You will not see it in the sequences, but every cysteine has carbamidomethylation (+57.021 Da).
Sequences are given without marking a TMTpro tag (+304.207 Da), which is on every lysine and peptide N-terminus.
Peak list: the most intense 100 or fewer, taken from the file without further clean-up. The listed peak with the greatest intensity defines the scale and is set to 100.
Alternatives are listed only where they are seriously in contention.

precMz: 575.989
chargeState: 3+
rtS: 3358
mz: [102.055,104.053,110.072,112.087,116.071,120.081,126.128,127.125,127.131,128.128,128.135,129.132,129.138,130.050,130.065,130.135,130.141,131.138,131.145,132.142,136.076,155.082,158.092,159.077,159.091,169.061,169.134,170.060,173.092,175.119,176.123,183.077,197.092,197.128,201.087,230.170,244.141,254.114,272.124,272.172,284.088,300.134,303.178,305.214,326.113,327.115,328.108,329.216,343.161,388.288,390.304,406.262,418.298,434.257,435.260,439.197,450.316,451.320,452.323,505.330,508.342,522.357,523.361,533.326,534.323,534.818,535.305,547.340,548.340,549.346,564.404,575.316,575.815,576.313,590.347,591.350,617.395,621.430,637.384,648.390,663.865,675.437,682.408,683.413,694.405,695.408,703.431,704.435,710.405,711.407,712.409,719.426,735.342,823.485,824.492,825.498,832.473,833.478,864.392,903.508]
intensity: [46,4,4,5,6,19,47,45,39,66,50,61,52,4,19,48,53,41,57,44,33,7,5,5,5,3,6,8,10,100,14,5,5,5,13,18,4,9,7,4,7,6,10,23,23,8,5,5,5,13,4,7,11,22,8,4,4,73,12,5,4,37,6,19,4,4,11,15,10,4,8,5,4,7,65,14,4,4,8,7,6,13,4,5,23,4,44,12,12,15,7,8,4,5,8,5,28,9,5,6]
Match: LDGIEAEGDAK (0.99)
Modified residues: only the fixed ones | Bonds covered: 10 of 10 | Measured neutral mass: 1724.945 Da | Residues whose order the peaks leave open: none
Peaks accounted for: 451.320 y1 | 128.128 reporter ion | 590.347 b3 | 129.132 reporter ion | 131.145 reporter ion | 130.141 reporter ion | 129.138 reporter ion | 128.135 reporter ion | 130.135 reporter ion | 126.128 reporter ion | 102.055 immonium E | 127.125 reporter ion | 703.431 b4 | 132.142 reporter ion | 131.138 reporter ion | 127.131 reporter ion | 522.357 y2 | 832.473 b5 | 694.405 y4 | 305.214 whole tag | 533.326 b2 | 591.350 b3 M+1 | 675.437 a4 | 452.323 y1 M+1 | 704.435 b4 M+1 | 418.298 b1 | 833.478 b5 M+1 | 637.384 y3 | 523.361 y2 M+1 | 903.508 b6 | 505.330 a2 | 695.408 y4 M+1 | 390.304 a1

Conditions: The sample comes from Arabidopsis thaliana. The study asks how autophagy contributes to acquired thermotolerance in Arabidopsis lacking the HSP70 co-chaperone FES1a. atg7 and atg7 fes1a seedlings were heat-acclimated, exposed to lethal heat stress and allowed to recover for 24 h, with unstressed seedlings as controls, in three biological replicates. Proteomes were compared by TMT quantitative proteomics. Sample details: material: seedlings; medium: MS solid medium. Protease used: trypsin. Setup: Q Exactive HF, HCD.